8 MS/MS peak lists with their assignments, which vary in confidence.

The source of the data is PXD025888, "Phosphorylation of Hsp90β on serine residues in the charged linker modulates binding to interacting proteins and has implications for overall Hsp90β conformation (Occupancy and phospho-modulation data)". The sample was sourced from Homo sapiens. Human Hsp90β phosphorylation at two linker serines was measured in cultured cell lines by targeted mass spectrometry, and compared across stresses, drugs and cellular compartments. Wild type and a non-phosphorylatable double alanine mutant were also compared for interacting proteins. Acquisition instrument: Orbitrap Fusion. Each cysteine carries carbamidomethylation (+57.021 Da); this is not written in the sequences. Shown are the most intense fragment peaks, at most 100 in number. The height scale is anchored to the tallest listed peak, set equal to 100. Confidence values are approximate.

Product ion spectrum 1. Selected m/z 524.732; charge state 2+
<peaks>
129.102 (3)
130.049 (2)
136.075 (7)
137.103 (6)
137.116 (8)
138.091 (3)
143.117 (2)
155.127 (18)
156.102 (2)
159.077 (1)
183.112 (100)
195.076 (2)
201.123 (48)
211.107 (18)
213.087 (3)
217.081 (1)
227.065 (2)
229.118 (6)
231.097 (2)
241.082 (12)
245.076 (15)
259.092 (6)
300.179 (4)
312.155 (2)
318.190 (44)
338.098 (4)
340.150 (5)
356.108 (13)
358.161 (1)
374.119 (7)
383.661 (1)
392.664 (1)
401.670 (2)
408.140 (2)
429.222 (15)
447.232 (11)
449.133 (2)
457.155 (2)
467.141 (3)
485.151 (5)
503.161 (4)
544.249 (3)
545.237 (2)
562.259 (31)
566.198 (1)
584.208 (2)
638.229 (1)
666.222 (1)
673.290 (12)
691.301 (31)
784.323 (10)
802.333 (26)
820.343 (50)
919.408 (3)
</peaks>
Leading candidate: EVEEDEYK(+8.01)
Assignment confidence: 99%
PTMs: a heavy SILAC label on K8 | Intensity explained: 72% | Source protein: Endoplasmin (HSP90B1, P14625) | Protein's organism: Homo sapiens
Labelled peaks: y1 at 155.127, y2 at 318.190, y3 at 447.232, y4 at 562.259, y5 at 691.301, y6 at 820.343, y7 at 919.408, b2 at 229.118, b3 at 358.161, y1-H2O at 137.116, y2-H2O at 300.179, y3-H2O at 429.222, y4-H2O at 544.249, y4-NH3 at 545.237, y5-H2O at 673.290, y6-H2O at 802.333, y6-H2O++ at 401.670, b2-H2O at 211.107, b3-H2O at 340.150, a2 at 201.123, internal ED-CO at 217.081, internal ED-H2O at 227.065, internal EE-CO at 231.097, internal EE-H2O at 241.082, internal ED at 245.076, internal EE at 259.092, internal EED-H2O at 356.108, internal EED at 374.119, internal DEY at 408.140, internal EEDE at 503.161, immonium Y at 136.075

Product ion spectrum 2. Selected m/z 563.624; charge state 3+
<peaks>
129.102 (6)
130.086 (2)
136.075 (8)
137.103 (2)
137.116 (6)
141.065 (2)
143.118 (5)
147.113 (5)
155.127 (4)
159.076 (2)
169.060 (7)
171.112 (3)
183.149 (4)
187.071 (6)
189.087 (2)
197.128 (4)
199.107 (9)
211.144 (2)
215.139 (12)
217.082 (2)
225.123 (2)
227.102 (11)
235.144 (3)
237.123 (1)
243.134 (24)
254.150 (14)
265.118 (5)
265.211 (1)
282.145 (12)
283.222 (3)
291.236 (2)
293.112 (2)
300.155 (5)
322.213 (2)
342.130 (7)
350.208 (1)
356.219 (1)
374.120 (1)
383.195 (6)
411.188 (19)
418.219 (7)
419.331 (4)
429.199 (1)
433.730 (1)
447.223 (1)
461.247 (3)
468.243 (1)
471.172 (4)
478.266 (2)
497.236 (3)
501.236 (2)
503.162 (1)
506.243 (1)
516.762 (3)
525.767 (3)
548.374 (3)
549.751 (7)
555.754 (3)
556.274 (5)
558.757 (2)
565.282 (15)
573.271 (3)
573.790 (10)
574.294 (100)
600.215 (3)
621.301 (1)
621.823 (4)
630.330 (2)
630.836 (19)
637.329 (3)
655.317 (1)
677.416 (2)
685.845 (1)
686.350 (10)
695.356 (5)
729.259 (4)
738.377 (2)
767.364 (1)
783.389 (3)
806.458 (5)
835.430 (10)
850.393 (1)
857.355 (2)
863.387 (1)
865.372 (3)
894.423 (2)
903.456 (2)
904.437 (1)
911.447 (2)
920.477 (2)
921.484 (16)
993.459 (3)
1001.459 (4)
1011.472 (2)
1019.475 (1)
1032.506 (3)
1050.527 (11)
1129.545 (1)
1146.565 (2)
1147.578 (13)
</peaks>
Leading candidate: EGLELPEDEEEK(+8.01)K(+8.01)K
Assignment confidence: 99%
PTMs: a heavy SILAC label on K12 and a heavy SILAC label on K13 | Intensity explained: 68%
Labelled peaks: y1 at 147.113, y2 at 283.222, y3 at 419.331, y4 at 548.374, y5 at 677.416, y6 at 806.458, y7 at 921.484, y7++ at 461.247, y8 at 1050.527, y8++ at 525.767, y9 at 1147.578, y9++ at 574.294, y10++ at 630.836, y11++ at 695.356, b2 at 187.071, b3 at 300.155, b4 at 429.199, y1-H2O at 129.102, y1-NH3 at 130.086, y2-H2O at 265.211, y8-H2O++ at 516.762, y9-H2O++ at 565.282, y11-H2O++ at 686.350, b2-H2O at 169.060, b3-H2O at 282.145, b4-H2O at 411.188, a2 at 159.076, internal GL-CO at 143.118, internal GL at 171.112, internal LP-CO at 183.149, internal PE-CO at 199.107, internal LP at 211.144, internal LE-CO at 215.139, internal LE-H2O at 225.123, internal PE at 227.102, internal LE at 243.134, internal PED at 342.130, internal LEL at 356.219, internal EDE at 374.120, internal PEDE at 471.172, internal EDEE at 503.162, internal PEDEE at 600.215, internal PEDEEE at 729.259

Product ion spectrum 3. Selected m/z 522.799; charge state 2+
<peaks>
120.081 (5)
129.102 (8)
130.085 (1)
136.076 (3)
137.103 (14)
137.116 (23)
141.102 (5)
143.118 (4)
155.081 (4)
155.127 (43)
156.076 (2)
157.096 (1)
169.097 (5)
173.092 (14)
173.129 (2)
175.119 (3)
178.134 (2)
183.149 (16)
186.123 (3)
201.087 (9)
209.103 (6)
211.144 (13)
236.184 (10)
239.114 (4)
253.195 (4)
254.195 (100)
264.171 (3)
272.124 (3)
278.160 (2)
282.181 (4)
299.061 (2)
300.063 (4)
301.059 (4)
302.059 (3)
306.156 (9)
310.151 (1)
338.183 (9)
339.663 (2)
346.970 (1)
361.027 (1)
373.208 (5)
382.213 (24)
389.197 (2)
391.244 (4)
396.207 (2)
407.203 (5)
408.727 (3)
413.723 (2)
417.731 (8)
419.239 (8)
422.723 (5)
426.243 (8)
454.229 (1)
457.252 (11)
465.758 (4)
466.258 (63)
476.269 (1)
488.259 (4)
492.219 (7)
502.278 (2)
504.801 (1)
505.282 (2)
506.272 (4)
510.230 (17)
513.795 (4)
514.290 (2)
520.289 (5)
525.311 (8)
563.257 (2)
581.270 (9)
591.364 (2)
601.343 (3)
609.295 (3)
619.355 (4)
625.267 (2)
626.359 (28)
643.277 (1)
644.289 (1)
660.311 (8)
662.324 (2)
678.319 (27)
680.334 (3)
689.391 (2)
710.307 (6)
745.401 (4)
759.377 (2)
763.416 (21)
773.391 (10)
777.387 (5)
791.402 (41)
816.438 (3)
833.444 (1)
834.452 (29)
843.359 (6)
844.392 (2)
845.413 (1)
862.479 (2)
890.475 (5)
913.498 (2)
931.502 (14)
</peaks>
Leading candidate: LPAHTVGDVK(+8.01)
Assignment confidence: 99%
PTMs: a heavy SILAC label on K10 | Intensity explained: 73% | Source protein: Progranulin (GRN, P28799) | Protein's organism: Homo sapiens
Labelled peaks: y1 at 155.127, y2 at 254.195, y4 at 426.243, y5 at 525.311, y6 at 626.359, y7 at 763.416, y7++ at 382.213, y8 at 834.452, y8++ at 417.731, y9 at 931.502, y9++ at 466.258, b2 at 211.144, b3 at 282.181, b4 at 419.239, b5 at 520.289, b6 at 619.355, b8 at 791.402, b8++ at 396.207, b9 at 890.475, y1-H2O at 137.116, y2-H2O at 236.184, y7-H2O at 745.401, y7-H2O++ at 373.208, y8-H2O at 816.438, y8-H2O++ at 408.727, y9-H2O at 913.498, y9-H2O++ at 457.252, b3-H2O at 264.171, b5-H2O at 502.278, b6-H2O at 601.343, b8-H2O at 773.391, a2 at 183.149, a4 at 391.244, a6 at 591.364, a9 at 862.479, precursor-H2O++ at 513.795, precursor-NH3++ at 514.290, internal VG-CO at 129.102, internal PA-CO at 141.102, internal VG at 157.096, internal PA at 169.097, internal AH at 209.103, internal HT at 239.114, internal VGD at 272.124, internal PAH at 306.156, internal AHT at 310.151, internal HTV at 338.183, internal PAHT at 407.203, internal PAHTV at 506.272

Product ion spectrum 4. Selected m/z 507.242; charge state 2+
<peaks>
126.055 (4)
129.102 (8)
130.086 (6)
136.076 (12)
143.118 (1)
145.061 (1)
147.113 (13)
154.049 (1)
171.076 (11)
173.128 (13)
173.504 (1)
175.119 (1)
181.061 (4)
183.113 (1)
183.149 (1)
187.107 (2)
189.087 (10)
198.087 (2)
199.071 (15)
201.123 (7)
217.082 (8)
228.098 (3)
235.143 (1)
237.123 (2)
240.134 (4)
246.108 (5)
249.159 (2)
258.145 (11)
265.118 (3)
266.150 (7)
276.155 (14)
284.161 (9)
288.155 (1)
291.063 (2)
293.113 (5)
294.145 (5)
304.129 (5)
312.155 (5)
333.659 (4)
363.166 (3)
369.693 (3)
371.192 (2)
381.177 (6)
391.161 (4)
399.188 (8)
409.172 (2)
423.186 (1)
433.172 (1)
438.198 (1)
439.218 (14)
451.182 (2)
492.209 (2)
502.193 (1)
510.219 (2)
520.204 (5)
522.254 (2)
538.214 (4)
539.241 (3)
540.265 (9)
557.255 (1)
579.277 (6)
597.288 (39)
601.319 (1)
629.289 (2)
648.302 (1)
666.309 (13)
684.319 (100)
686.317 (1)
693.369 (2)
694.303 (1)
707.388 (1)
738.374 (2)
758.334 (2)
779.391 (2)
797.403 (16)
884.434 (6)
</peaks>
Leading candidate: K(+8.01)LS(+79.97)ASYEK
Assignment confidence: 60%
Competing matches: K(+8.01)LSAS(+79.97)YEK (confidence 35%)
Source protein: F-box/WD repeat-containing protein 1A (BTRC, Q9Y297) | Protein's organism: Homo sapiens
Labelled peaks (best match): y1 at 147.113, y2 at 276.155, y3 at 439.218, y5 at 597.288, y1-H2O at 129.102, y1-NH3 at 130.086, y2-H2O at 258.145, y5-H2O at 579.277, y6-H3PO4 at 666.309, y6-H3PO4++ at 333.659, y7-H3PO4 at 779.391, b3-H2O at 399.188, b5-H2O at 557.255, internal ASYE at 451.182, immonium Y at 136.076

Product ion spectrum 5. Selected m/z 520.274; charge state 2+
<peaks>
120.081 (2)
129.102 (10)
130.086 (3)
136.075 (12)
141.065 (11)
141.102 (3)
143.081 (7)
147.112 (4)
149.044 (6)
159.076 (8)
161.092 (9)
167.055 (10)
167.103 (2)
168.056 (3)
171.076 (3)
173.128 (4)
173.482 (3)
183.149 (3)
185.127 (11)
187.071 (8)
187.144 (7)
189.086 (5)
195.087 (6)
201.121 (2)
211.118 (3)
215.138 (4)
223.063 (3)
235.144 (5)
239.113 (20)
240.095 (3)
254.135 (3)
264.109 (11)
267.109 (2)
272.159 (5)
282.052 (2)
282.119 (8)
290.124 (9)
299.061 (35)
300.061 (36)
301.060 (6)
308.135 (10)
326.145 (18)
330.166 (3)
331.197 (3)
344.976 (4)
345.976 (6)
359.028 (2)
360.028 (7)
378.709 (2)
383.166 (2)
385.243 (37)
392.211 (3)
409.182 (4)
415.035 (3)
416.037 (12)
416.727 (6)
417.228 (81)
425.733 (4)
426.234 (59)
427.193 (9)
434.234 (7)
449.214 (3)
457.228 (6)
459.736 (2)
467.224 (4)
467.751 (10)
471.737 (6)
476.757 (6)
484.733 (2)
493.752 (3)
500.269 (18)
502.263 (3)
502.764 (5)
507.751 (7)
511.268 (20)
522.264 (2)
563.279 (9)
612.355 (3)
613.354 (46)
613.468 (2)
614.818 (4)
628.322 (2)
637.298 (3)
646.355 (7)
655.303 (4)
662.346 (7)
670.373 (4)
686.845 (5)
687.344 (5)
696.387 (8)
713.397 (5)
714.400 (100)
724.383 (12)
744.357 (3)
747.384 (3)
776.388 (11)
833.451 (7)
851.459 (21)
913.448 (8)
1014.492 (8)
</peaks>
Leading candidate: STHTLDLSR(+10.01)
Assignment confidence: 99%
PTMs: a heavy SILAC label on R9 | Intensity explained: 56% | Source protein: Galectin-3-binding protein (LGALS3BP, Q08380) | Protein's organism: Homo sapiens
Labelled peaks: y1 at 185.127, y2 at 272.159, y3 at 385.243, y4 at 500.269, y5 at 613.354, y6 at 714.400, y7 at 851.459, y7++ at 426.234, y8++ at 476.757, b2 at 189.086, b3 at 326.145, b4 at 427.193, b6 at 655.303, y6-H2O at 696.387, y7-H2O at 833.451, y7-H2O++ at 417.228, y8-H2O++ at 467.751, b2-H2O at 171.076, b3-H2O at 308.135, b4-H2O at 409.182, b5-H2O at 522.264, b6-H2O at 637.298, a2 at 161.092, precursor-H2O++ at 511.268, internal LS-CO at 173.128, internal TL-CO at 187.144, internal LS at 201.121, internal TH-CO at 211.118, internal TL at 215.138, internal TH at 239.113, internal TLD at 330.166, internal HTLD at 467.224

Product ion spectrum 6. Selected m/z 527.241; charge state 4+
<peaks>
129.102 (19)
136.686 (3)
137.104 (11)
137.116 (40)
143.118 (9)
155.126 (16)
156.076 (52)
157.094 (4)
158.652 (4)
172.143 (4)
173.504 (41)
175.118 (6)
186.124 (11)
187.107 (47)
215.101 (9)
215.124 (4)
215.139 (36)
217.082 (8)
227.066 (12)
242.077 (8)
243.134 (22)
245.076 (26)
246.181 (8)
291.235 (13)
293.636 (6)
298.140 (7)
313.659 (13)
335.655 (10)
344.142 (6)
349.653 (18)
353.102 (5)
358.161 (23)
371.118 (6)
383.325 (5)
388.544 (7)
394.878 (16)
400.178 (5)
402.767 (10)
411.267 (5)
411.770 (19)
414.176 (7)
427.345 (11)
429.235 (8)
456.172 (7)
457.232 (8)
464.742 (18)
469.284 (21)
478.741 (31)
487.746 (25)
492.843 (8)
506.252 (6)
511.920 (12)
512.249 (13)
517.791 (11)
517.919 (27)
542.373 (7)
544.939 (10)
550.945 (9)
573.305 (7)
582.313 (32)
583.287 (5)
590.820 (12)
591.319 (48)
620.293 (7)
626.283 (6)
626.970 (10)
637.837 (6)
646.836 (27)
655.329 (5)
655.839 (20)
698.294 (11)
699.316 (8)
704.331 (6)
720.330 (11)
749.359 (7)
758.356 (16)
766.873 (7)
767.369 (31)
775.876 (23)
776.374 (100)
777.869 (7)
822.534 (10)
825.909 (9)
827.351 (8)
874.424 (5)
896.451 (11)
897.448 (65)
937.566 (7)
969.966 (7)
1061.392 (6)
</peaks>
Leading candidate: IEDVGS(+79.97)DEEDDSGK(+8.01)DK(+8.01)K(+8.01)K(+8.01)
Assignment confidence: 99%
PTMs: phosphorylation on S6, a heavy SILAC label on K14, a heavy SILAC label on K16, a heavy SILAC label on K17 and a heavy SILAC label on K18 | Intensity explained: 39%
Labelled peaks: y1 at 155.126, y2 at 291.235, y3 at 427.345, y3+++ at 143.118, y4 at 542.373, y7 at 822.534, y7++ at 411.770, y8 at 937.566, y8++ at 469.284, y10++ at 591.319, y11++ at 655.839, b2 at 243.134, b3 at 358.161, b4 at 457.232, y1-H2O at 137.116, y7-H2O++ at 402.767, y9-H2O++ at 517.791, y10-H2O++ at 582.313, y11-H2O++ at 646.836, y14-H3PO4++ at 776.374, y15-H3PO4++ at 825.909, b7-H3PO4 at 698.294, b8-H3PO4 at 827.351, a2 at 215.139, a4 at 429.235, internal EDV at 344.142

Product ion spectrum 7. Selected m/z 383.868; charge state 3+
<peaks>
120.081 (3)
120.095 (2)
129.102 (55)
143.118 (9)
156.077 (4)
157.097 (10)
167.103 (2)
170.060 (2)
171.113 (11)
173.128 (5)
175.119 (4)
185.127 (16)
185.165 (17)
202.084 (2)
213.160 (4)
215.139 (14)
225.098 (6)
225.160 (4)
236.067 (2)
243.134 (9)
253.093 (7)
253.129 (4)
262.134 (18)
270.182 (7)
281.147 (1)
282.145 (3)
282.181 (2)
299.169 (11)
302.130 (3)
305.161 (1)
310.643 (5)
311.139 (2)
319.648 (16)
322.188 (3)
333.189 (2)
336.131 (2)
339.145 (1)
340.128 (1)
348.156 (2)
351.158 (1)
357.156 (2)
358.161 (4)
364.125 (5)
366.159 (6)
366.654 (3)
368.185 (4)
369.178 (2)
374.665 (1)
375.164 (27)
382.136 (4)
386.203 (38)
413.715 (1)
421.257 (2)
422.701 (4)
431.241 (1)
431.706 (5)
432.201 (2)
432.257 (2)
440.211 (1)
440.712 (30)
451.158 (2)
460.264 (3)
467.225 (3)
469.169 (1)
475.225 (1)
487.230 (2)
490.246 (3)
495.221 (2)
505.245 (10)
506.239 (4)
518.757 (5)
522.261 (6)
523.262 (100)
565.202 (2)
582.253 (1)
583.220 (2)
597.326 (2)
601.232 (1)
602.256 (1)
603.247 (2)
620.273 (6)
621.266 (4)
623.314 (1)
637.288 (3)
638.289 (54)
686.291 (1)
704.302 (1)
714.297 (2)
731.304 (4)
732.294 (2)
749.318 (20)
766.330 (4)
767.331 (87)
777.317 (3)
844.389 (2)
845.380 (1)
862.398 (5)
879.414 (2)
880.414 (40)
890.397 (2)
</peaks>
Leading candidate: LGVIEDHSNR(+10.01)
Assignment confidence: 99%
PTMs: a heavy SILAC label on R10 | Intensity explained: 84%
Labelled peaks: y1 at 185.127, y2 at 299.169, y3 at 386.203, y4 at 523.262, y4++ at 262.134, y5 at 638.289, y5++ at 319.648, y6 at 767.331, y7 at 880.414, y7++ at 440.712, y8++ at 490.246, y9++ at 518.757, b2 at 171.113, b3 at 270.182, y2-NH3 at 282.145, y3-NH3 at 369.178, y4-H2O at 505.245, y4-NH3 at 506.239, y4-H2O++ at 253.129, y5-H2O at 620.273, y5-NH3 at 621.266, y5-H2O++ at 310.643, y6-H2O at 749.318, y6-H2O++ at 375.164, y7-H2O at 862.398, y7-H2O++ at 431.706, y7-NH3++ at 432.201, a2 at 143.118, internal GV-CO at 129.102, internal GV at 157.097, internal VI-CO at 185.165, internal SN at 202.084, internal VI at 213.160, internal IE-CO at 215.139, internal HS at 225.098, internal IE at 243.134, internal DH at 253.093, internal HSN at 339.145, internal DHS at 340.128, internal IED at 358.161, internal EDH-H2O at 364.125, internal EDH at 382.136, internal EDHS at 469.169, internal IEDH at 495.221, y5-H2O++ 13C at 311.139

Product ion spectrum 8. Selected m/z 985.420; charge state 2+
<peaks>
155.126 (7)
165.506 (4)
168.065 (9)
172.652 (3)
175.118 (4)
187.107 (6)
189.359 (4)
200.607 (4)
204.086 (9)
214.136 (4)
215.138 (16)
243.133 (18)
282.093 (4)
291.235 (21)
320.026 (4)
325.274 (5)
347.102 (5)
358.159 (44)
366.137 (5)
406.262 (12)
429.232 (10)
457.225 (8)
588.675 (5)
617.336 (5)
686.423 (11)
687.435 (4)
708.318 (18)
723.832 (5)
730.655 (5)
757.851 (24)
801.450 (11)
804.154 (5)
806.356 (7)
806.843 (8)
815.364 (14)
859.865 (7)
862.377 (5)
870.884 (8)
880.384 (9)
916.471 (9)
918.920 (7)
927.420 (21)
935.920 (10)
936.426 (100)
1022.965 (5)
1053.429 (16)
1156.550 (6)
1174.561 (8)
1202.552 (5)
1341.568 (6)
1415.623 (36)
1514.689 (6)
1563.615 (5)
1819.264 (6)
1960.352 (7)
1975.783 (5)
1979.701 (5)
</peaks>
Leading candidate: IEDVGS(+79.97)DEEDDSGK(+8.01)DK(+8.01)K(+8.01)
Assignment confidence: 99%
PTMs: phosphorylation on S6, a heavy SILAC label on K14, a heavy SILAC label on K16 and a heavy SILAC label on K17 | Intensity explained: 63%
Labelled peaks: y1 at 155.126, y2 at 291.235, y3 at 406.262, y6 at 686.423, y7 at 801.450, y8 at 916.471, y10 at 1174.561, y14++ at 806.843, b2 at 243.133, b3 at 358.159, b4 at 457.225, y10-H2O at 1156.550, y13-H3PO4 at 1415.623, y13-H3PO4++ at 708.318, y14-H3PO4 at 1514.689, y14-H3PO4++ at 757.851, y15-H3PO4++ at 815.364, a2 at 215.138, a4 at 429.232, precursor-H3PO4++ at 936.426, y6 13C at 687.435